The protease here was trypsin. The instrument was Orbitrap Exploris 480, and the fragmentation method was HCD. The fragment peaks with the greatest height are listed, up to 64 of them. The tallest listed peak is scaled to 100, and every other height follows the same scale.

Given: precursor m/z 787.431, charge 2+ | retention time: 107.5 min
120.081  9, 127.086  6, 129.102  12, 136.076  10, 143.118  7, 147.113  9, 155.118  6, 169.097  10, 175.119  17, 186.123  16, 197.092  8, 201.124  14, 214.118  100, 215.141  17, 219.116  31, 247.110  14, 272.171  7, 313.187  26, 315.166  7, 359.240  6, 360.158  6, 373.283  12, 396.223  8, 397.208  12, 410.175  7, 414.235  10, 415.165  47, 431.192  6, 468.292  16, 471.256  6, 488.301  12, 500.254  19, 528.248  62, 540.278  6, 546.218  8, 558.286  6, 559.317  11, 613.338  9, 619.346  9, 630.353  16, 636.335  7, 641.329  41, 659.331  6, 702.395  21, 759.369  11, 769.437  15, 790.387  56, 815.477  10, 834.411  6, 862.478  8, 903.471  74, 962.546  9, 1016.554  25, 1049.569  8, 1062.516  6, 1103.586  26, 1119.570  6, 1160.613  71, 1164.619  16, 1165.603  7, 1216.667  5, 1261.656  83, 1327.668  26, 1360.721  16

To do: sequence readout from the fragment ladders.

The precursor appears at m/z 787.431 with charge 2+; its neutral mass is 1572.847 Da.

Reading the y ions from the C-terminus, with water plus a proton (19.018) as the start:
y1 175.119: +156.101 = R
y3 359.240: +184.121 = a gap (could be A + L/I, in either order)
y5 559.317: +200.077 = a gap (could be A + E, in either order)
y6 630.353: +71.036 = A
y7 790.387: +160.034 = C(+57.02)
y8 903.471: +113.084 = L/I
y9 1016.554: +113.083 = L/I
y10 1103.586: +87.032 = S
y11 1160.613: +57.027 = G
y12 1261.656: +101.043 = T
y13 1360.721: +99.065 = V
Last y -> MH+ (whole peptide): 213.13 = a gap (could be G + R, in either order)

For the b series, read from the N-terminus and start from a proton (1.007):
b2 214.118: +213.111 = a gap (could be G + R, or N + V, in either order)
b3 313.187: +99.069 = V
b4 414.235: +101.048 = T
b5 471.256: +57.021 = G
b6 558.286: +87.030 = S

The steps fix {213.111}VTGSLLC[+57.0215]A{200.077}{184.121}R, where a mass stands for residues that they leave open. Leu and Ile weigh the same, so both are written L.

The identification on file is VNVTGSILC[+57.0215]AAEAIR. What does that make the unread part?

VN accounts for the 213.111 gap (calc. 213.111).
AE accounts for the 200.077 gap (calc. 200.080).
AI accounts for the 184.121 gap (calc. 184.121).
The peptide's calculated mass is 1572.829 Da.

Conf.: good, 90%
Fragment matches: y1 at 175.12, a2 at 186.12, b2-NH3 at 197.09, int. VT at 201.12, b2 at 214.12, b3 at 313.19, int. NVT at 315.17, y3 at 359.24, b4-H2O at 396.22, b4-NH3 at 397.21, b4 at 414.24, b5 at 471.26, b6-H2O at 540.28, b6 at 558.29, y5 at 559.32, y6 at 630.35, y7 at 790.39, y8 at 903.47, y9 at 1016.55, y10 at 1103.59, y11 at 1160.61, y12 at 1261.66, y13 at 1360.72